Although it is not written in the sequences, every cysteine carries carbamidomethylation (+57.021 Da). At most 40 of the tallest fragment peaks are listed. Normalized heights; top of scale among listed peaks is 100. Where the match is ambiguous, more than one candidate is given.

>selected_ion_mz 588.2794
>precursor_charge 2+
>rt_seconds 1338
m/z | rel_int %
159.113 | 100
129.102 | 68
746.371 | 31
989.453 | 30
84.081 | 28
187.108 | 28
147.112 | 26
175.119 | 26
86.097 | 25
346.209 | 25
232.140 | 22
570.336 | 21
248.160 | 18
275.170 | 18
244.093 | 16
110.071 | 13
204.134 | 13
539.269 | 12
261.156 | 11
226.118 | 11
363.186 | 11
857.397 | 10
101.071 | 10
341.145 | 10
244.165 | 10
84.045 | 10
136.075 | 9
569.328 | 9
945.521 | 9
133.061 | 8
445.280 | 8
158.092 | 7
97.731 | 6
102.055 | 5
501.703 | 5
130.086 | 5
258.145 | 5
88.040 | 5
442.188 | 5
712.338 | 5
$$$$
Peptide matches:
* SVDQGEDVAAGK | 99%
Modified residues: none
Precursor error: -2.0 ppm
Intensity explained: 64%
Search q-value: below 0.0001
Source protein: PDZ domain-containing protein 8 (Pdzd8, B9EJ80)
Location: 631-642
Species: Mus musculus
Measured neutral mass: 1174.544 Da
Order not fixed by the main ion series: S1-V2, D3-Q4, G5-D7
Identified fragments:
ion	m/z
a2	159.113
y1-H2O	129.102
y8	746.371
y10	989.453
K-NH3 immonium	84.081
b2	187.108
y1	147.112
y4	346.209
y3	275.170
int(DQ)	244.093
y2	204.134
y9-NH3	857.397
Q immonium	101.071
E-H2O immonium	84.045
y5	445.280
E immonium	102.055
y1-NH3	130.086
y3-NH3	258.145
D immonium	88.040

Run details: The sample was prepared from Mus musculus. Sample details: material: whole brain; genotype: microglia-specific Grb2 knockout (Cx3cr1-Cre Grb2 fl/fl); health: hydrocephalus. Cleavage enzyme: trypsin. The measurements used Q Exactive Plus as the mass spectrometer and HCD for fragmentation.